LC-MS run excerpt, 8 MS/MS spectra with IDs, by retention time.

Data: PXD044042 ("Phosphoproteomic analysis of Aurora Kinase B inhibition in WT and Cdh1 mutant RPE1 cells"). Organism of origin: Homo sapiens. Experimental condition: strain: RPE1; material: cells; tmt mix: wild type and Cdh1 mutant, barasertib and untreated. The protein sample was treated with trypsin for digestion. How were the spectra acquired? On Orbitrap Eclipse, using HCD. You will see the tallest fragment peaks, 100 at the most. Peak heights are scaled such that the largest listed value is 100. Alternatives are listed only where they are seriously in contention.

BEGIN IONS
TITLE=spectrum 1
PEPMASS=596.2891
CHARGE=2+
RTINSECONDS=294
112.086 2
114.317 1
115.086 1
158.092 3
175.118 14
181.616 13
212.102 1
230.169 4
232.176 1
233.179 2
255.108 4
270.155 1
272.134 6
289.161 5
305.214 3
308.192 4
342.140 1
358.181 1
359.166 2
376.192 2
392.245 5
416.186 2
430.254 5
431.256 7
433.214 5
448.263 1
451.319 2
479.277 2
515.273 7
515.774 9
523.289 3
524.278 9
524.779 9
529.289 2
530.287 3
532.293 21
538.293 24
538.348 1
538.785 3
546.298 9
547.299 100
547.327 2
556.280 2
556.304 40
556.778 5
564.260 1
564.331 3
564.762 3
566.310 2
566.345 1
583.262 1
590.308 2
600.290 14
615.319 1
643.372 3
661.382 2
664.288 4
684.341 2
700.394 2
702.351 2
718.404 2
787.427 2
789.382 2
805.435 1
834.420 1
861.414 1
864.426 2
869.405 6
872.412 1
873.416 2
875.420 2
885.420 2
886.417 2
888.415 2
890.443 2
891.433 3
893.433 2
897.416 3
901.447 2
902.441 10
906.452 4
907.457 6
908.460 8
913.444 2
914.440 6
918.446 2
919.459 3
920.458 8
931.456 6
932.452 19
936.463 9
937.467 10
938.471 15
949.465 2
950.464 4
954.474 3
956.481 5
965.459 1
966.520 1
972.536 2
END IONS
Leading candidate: (+304.21)-SSS(+79.97)LGSNR
Estimated confidence: 0.98
Elemental formula: C38[13C]7H80N13[15N]2O20P
Share of listed intensity explained: 30%
Cleavages seen: 7 of 7
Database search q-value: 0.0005
Stretches of unproven order: none
Ion assignments:
- immonium R-NH3, 112.09
- y1-NH3, 158.09
- y1, 175.12
- y2-NH3, 272.13
- y2, 289.16
- intact tag, 305.21
- y3-H2O, 358.18
- y3-NH3, 359.17
- y3, 376.19
- b1, 392.25
- y4-NH3, 416.19
- y4, 433.21
- b2, 479.28
- y5, 546.30
- precursor-H3PO4++, 547.30
- y6-H3PO4, 615.32
- b4-H3PO4, 661.38
- y7-H3PO4, 702.35
- b5-H3PO4, 718.40
- b6-H3PO4, 805.44

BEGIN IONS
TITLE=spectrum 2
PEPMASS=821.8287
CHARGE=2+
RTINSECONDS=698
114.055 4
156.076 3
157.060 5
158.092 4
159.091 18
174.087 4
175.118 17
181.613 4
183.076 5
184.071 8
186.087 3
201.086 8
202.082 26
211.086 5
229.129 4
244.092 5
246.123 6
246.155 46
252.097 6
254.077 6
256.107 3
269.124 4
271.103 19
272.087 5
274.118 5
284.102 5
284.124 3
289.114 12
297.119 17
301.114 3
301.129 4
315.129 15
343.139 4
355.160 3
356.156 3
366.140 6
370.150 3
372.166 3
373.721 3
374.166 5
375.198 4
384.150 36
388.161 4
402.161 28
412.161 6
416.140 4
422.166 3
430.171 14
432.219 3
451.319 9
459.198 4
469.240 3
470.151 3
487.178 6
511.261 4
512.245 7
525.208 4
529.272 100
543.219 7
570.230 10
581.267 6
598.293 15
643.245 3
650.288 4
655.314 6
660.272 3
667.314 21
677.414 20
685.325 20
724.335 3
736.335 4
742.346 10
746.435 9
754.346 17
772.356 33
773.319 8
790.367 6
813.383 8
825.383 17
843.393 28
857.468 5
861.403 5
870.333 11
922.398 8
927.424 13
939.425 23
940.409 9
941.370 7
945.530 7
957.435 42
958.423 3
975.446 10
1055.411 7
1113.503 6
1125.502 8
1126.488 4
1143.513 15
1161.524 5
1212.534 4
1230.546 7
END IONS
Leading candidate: (+42.01)-ASNSWNASSS(+79.97)PGEAR
Estimated confidence: 0.95
Elemental formula: C63H96N21O29P
Share of listed intensity explained: 63%
Cleavages seen: 12 of 14
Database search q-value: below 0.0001
Stretches of unproven order: S8-S10
Ion assignments:
- b1, 114.06
- y1-NH3, 158.09
- immonium W, 159.09
- internal SN-CO, 174.09
- y1, 175.12
- b2-H2O, 183.08
- internal SN-H2O, 184.07
- internal NA, 186.09
- b2, 201.09
- internal SN, 202.08
- y2-NH3, 229.13
- internal SW-CO, 246.12
- y2, 246.16
- internal SW-H2O, 256.11
- internal SNS-H2O, 271.10
- internal SW, 274.12
- internal PGE, 284.12
- internal SNS, 289.11
- b3-H2O, 297.12
- internal WN, 301.13
- b3, 315.13
- internal PGEA, 355.16
- internal NSW-H2O, 370.15
- internal WNA, 372.17
- a4, 374.17
- y3, 375.20
- b4-H2O, 384.15
- internal NSW, 388.16
- b4, 402.16
- y4, 432.22
- internal SWNA, 459.20
- y5-H2O, 511.26
- y5-NH3, 512.25
- y5, 529.27
- b5-H2O, 570.23
- y6-H3PO4, 598.29
- y7-H3PO4, 685.33
- y8-H3PO4, 772.36
- b7, 773.32
- y9-H3PO4, 843.39
- y8, 870.33
- y9, 941.37
- y10-H3PO4, 957.44
- y10, 1055.41
- y11-H3PO4, 1143.51
- y12-H3PO4, 1230.55

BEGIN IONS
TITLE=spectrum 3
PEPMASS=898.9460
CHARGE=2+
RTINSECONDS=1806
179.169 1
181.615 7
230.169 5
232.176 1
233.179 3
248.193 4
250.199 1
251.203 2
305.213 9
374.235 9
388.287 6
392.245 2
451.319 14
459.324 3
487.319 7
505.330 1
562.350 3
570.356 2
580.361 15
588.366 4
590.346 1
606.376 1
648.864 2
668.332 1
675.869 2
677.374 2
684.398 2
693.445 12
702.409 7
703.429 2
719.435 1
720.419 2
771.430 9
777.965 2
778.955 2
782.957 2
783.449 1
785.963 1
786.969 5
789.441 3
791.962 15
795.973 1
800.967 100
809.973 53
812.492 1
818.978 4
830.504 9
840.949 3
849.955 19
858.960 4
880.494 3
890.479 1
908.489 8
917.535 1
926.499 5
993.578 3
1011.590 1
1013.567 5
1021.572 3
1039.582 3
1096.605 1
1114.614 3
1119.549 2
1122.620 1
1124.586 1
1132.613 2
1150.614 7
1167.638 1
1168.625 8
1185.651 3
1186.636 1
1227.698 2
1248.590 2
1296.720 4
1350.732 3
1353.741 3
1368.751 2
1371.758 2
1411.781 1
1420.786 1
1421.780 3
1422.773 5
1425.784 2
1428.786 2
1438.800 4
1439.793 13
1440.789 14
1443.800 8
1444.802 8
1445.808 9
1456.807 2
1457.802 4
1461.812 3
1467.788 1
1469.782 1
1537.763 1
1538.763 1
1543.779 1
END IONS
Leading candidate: (+304.21)-S(+79.97)LTNS(+79.97)HLEK(+304.21)
Estimated confidence: 0.95
Other possibilities: (+304.21)-SLT(+79.97)NS(+79.97)HLEK(+304.21) [0.05]
The peaks do not settle the modification site.
Elemental formula: C59[13C]14H125N15[15N]4O28P2
Share of listed intensity explained: 21%
Cleavages seen: 4 of 8
Stretches of unproven order: S1-S5
Ion assignments, taking the likeliest candidate:
- intact tag, 305.21
- y1, 451.32
- b2-H3PO4, 487.32
- y2-H2O, 562.35
- y2, 580.36
- b3-H3PO4, 588.37
- b3-H2O, 668.33
- y3, 693.45
- b4-H3PO4, 702.41
- y4-H2O, 812.49
- y4, 830.50
- precursor-H3PO4++, 849.96
- y6-H3PO4, 1013.57
- y7-H3PO4, 1114.61
- b7-H3PO4, 1119.55
- y8-H3PO4, 1227.70
- b8-H3PO4, 1248.59

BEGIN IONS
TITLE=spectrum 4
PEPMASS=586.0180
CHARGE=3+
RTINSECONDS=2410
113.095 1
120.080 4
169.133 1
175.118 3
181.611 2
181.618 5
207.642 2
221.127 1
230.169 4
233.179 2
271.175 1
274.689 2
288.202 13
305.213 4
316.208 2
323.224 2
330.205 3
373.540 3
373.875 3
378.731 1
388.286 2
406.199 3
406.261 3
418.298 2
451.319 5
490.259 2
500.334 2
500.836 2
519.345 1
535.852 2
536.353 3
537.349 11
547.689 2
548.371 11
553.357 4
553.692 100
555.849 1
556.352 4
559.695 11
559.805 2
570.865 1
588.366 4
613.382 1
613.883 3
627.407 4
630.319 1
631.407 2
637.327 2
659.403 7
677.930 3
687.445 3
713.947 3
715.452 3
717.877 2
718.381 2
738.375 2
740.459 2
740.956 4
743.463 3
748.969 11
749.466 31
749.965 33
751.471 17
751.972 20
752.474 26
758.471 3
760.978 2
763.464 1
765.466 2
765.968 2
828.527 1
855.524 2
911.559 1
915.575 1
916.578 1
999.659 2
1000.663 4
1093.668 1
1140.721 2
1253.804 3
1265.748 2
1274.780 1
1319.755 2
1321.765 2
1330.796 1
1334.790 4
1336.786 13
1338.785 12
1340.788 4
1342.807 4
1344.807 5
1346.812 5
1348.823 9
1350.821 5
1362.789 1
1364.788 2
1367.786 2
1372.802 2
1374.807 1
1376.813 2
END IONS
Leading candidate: (+304.21)-TIS(+79.97)APVVRPK(+304.21)
Estimated confidence: 0.90
Elemental formula: C64[13C]14H137N16[15N]4O22P
Share of listed intensity explained: 10%
Cleavages seen: 6 of 9
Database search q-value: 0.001
Stretches of unproven order: P5-R8
Ion assignments:
- y2++, 274.69
- intact tag, 305.21
- b1, 406.26
- y1, 451.32
- y6++, 500.33
- y6++ iso1, 500.84
- b2, 519.35
- y7++, 535.85
- y2, 548.37
- precursor-H3PO4+++, 553.36
- b8-H3PO4++, 555.85
- b3-H3PO4, 588.37
- b4-H3PO4, 659.40
- y3-NH3, 687.45
- b6-H3PO4, 855.52
- y6, 999.66

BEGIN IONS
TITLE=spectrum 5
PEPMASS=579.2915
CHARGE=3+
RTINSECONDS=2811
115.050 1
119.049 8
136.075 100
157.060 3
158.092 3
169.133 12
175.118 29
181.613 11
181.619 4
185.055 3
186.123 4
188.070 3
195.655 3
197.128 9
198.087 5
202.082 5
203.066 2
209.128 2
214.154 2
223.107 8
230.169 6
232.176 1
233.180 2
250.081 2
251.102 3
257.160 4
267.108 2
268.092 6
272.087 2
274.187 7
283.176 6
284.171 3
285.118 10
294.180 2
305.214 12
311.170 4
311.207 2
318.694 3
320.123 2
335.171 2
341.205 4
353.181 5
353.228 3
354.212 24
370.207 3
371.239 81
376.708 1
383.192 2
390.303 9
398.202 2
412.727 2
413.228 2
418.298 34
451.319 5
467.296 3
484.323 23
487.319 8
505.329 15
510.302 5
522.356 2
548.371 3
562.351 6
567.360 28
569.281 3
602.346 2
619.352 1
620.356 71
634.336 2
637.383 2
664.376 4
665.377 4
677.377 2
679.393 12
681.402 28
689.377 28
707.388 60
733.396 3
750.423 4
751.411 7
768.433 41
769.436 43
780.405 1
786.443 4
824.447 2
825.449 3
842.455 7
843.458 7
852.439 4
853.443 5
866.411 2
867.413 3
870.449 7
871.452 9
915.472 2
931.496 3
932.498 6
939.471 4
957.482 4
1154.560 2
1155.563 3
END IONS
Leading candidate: (+304.21)-LSDSYSNT(+79.97)LPVR
Estimated confidence: 0.99
Elemental formula: C66[13C]7H120N17[15N]2O27P
Share of listed intensity explained: 74%
Cleavages seen: 10 of 11
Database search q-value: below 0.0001
Stretches of unproven order: N7-T8
Ion assignments:
- immonium Y, 136.08
- y1-NH3, 158.09
- internal PV-CO, 169.13
- y1, 175.12
- internal SD-H2O, 185.06
- y3++, 186.12
- internal PV, 197.13
- internal SN, 202.08
- internal SD, 203.07
- internal SY-CO, 223.11
- internal SY, 251.10
- y2-NH3, 257.16
- y2, 274.19
- intact tag, 305.21
- y6-H3PO4++, 341.21
- y3-H2O, 353.23
- y3-NH3, 354.21
- y3, 371.24
- a1, 390.30
- b1, 418.30
- y4-NH3, 467.30
- y4, 484.32
- b2-H2O, 487.32
- b2, 505.33
- y5-H3PO4, 567.36
- b3-H2O, 602.35
- b3, 620.36
- a4, 679.39
- y6-H3PO4, 681.40
- b4-H2O, 689.38
- b4, 707.39
- y7-H3PO4, 768.43
- a5, 842.46
- a5 iso1, 843.46
- b5-H2O, 852.44
- y7, 866.41
- b5, 870.45
- y8-H3PO4, 931.50
- b6-H2O, 939.47
- b6, 957.48
- b8-H3PO4, 1154.56

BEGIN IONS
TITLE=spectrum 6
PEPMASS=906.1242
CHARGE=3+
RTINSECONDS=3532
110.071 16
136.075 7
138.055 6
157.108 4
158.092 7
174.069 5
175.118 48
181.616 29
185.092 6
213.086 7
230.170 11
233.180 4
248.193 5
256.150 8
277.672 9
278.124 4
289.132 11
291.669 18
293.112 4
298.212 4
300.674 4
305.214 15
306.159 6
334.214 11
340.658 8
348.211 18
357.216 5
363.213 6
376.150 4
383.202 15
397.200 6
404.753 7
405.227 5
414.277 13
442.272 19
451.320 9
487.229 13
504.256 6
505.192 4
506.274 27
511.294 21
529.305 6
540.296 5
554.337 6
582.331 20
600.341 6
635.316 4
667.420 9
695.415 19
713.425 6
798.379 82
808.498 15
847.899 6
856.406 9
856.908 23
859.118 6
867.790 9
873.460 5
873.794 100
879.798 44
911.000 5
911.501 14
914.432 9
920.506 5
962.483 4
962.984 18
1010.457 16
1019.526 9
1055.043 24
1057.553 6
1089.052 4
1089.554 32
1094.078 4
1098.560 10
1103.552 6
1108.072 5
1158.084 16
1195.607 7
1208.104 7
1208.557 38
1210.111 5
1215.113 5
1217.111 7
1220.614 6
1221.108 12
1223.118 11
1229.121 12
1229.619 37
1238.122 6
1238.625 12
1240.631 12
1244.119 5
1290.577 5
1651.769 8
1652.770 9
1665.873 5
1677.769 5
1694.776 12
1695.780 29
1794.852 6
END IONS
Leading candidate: (+304.21)-HS(+79.97)AIIVPSYRPTPDYETVMR
Estimated confidence: 0.99
Elemental formula: C112[13C]7H188N29[15N]2O37PS
Share of listed intensity explained: 41%
Cleavages seen: 12 of 19
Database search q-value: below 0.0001
Stretches of unproven order: S2-A3, I5-V6, P7-R10, P11-T12, P13-D14
Ion assignments:
- immonium H, 110.07
- immonium Y, 136.08
- y1-H2O, 157.11
- y1-NH3, 158.09
- y1, 175.12
- b2-H3PO4++, 256.15
- y2-NH3, 289.13
- b3-H3PO4++, 291.67
- internal AII, 298.21
- intact tag, 305.21
- y2, 306.16
- b3++, 340.66
- b4-H3PO4++, 348.21
- internal PDY, 376.15
- b4++, 397.20
- b5-H3PO4++, 404.75
- y3, 405.23
- a1, 414.28
- b1, 442.27
- internal PSYR, 504.26
- internal PDYE, 505.19
- y4, 506.27
- b2-H3PO4, 511.29
- b3-H3PO4, 582.33
- y5, 635.32
- b4-H3PO4, 695.42
- y6, 798.38
- b5-H3PO4, 808.50
- y14-NH3++, 847.90
- y14++, 856.41
- precursor-H3PO4+++, 873.46
- b14-H3PO4++, 911.00
- y16++, 962.48
- y8, 1010.46
- y19-H3PO4++, 1089.05
- y10, 1208.56
- y14-NH3, 1694.78

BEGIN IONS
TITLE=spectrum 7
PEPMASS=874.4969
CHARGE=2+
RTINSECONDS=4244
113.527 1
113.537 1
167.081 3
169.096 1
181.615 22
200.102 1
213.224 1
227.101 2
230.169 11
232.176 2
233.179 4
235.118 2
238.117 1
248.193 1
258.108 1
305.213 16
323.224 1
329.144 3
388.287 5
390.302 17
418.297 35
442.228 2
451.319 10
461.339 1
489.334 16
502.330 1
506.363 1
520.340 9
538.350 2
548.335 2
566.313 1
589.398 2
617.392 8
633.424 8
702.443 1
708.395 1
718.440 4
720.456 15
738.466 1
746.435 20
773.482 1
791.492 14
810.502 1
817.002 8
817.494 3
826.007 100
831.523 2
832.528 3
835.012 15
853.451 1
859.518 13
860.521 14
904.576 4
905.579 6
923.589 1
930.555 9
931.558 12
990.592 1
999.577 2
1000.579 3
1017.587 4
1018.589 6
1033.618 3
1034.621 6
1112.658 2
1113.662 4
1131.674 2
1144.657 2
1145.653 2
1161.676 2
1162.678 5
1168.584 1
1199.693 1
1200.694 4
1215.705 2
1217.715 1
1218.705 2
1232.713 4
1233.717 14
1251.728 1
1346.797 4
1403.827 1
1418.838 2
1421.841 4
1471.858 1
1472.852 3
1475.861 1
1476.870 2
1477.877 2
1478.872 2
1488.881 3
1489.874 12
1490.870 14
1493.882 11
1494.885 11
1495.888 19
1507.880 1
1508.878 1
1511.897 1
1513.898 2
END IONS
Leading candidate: (+304.21)-IAQEIASLS(+79.97)K(+304.21)
Estimated confidence: 0.95
Elemental formula: C62[13C]14H133N14[15N]4O25P
Share of listed intensity explained: 37%
Cleavages seen: 8 of 9
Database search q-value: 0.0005
Stretches of unproven order: L8-S9
Ion assignments:
- intact tag, 305.21
- internal AQE, 329.14
- a1, 390.30
- b1, 418.30
- internal AQEI, 442.23
- y1, 451.32
- a2, 461.34
- b2, 489.33
- y2-H3PO4, 520.34
- a3, 589.40
- b3, 617.39
- y3-H3PO4, 633.42
- a4, 718.44
- y4-H3PO4, 720.46
- b4, 746.44
- y5-H3PO4, 791.49
- a5, 831.52
- b5, 859.52
- y6-H3PO4, 904.58
- b6, 930.56
- b7-H2O, 999.58
- b7, 1017.59
- y7-H3PO4, 1033.62
- b8-H2O, 1112.66
- y8-H3PO4, 1161.68
- b9-H3PO4, 1199.69
- y9-H3PO4, 1232.71

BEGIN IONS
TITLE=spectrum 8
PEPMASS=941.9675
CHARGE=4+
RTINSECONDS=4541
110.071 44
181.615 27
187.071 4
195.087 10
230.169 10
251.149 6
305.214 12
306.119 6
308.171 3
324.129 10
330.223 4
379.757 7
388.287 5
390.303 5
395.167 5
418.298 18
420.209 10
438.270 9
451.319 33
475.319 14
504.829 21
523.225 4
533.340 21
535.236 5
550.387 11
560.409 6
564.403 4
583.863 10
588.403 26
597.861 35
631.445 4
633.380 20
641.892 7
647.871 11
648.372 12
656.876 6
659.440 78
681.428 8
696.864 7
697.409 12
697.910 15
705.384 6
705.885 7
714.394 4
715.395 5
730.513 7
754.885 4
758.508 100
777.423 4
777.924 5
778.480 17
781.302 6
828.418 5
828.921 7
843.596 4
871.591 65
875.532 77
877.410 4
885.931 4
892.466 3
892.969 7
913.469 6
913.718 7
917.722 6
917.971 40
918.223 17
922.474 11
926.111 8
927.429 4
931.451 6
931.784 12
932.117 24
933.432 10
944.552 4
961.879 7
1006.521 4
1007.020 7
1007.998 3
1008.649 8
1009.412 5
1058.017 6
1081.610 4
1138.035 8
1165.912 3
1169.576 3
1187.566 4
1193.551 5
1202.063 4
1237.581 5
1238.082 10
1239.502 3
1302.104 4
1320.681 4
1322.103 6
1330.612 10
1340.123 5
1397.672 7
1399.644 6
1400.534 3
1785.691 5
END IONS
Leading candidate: (+304.21)-LGLAVIHGEAQC(+57.02)TELDMDDGRHS(+79.97)PPMVK(+304.21)
Estimated confidence: 0.99
Elemental formula: C145[13C]14H261N40[15N]4O52PS3
Share of listed intensity explained: 67%
Cleavages seen: 20 of 27
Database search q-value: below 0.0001
Stretches of unproven order: T13-E14, L15-D16, M17-D19, G20-S23
Ion assignments:
- immonium H, 110.07
- internal GE, 187.07
- internal HG, 195.09
- internal IH, 251.15
- intact tag, 305.21
- internal HGE-H2O, 306.12
- internal IHG, 308.17
- internal HGE, 324.13
- a1, 390.30
- internal HGEA, 395.17
- b1, 418.30
- y5++, 438.27
- y1, 451.32
- b2, 475.32
- b7++, 504.83
- b8++, 533.34
- y2, 550.39
- a3, 560.41
- b3, 588.40
- b9++, 597.86
- a4, 631.45
- b10++, 633.38
- y9-H3PO4++, 647.87
- y9-H3PO4++ iso1, 648.37
- b4, 659.44
- y3, 681.43
- y9++, 696.86
- b11++, 697.41
- b11++ iso1, 697.91
- y10-H3PO4++, 705.38
- y10-H3PO4++ iso1, 705.89
- a5, 730.51
- b5, 758.51
- b12++, 777.42
- b12++ iso1, 777.92
- y4, 778.48
- y12-H3PO4++, 828.42
- y12-H3PO4++ iso1, 828.92
- a6, 843.60
- b6, 871.59
- y5, 875.53
- y12++, 877.41
- y13-H3PO4++, 885.93
- b14++, 892.47
- y6-H3PO4, 944.55
- b16++, 1006.52
- b16++ iso1, 1007.02
- b7, 1008.65
- y7-H3PO4, 1081.61